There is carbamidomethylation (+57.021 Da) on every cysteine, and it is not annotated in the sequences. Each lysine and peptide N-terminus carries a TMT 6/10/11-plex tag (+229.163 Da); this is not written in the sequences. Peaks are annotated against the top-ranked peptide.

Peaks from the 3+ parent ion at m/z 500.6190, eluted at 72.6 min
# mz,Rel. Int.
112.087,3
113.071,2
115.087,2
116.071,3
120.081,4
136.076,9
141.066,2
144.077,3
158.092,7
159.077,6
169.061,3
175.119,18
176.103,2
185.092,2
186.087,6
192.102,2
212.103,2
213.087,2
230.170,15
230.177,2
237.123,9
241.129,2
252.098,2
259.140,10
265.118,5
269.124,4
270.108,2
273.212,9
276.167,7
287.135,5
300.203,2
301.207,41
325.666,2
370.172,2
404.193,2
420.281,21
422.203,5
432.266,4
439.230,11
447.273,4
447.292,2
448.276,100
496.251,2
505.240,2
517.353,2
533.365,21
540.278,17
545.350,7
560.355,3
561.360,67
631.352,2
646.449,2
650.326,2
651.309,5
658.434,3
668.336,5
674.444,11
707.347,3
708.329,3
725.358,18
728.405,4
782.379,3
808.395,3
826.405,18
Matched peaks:
175.119 → y1 +R
276.167 → y2 +T
439.230 → y3 +Y
540.278 → y4 +T
668.336 → y5 +Q
725.358 → y6 +G
826.405 → y7 +T
301.207 → b1 +A
448.276 → b2 +F
561.360 → b3 +I
674.444 → b4 +I
158.092 → y1-NH3
259.140 → y2-NH3
422.203 → y3-NH3
650.326 → y5-H2O
651.309 → y5-NH3
325.666 → y5-H2O^2+
707.347 → y6-H2O
708.329 → y6-NH3
808.395 → y7-H2O
273.212 → a1
420.281 → a2
533.365 → a3
646.449 → a4
141.066 → int(TG-H2O)
159.077 → int(TG)
186.087 → int(GQ)
237.123 → int(TY-CO)
265.118 → int(TY)
269.124 → int(TGQ-H2O)
287.135 → int(TGQ)
112.087 → immonium R-NH3
120.081 → immonium F
136.076 → immonium Y
230.170 → cleaved tag
Sequences that fit:
1) AFIITGQTYTR	confident
Molecular formula: C66[13C]4H111N16[15N]O19
Calculated monoisotopic mass: 1498.8347 Da
Explained intensity: 86%
Taxon: Homo sapiens
Neutral mass: 1498.835 Da

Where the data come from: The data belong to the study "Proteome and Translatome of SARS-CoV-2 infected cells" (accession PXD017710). Material from Homo sapiens was analysed. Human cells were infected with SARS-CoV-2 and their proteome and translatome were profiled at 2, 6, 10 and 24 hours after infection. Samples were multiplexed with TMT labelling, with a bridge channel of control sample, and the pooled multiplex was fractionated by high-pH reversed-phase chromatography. Sample conditions: run type: fraction series; material: cells; fraction: 7. Proteins were proteolysed with trypsin. Instrument = Q Exactive HF; fragmentation = HCD.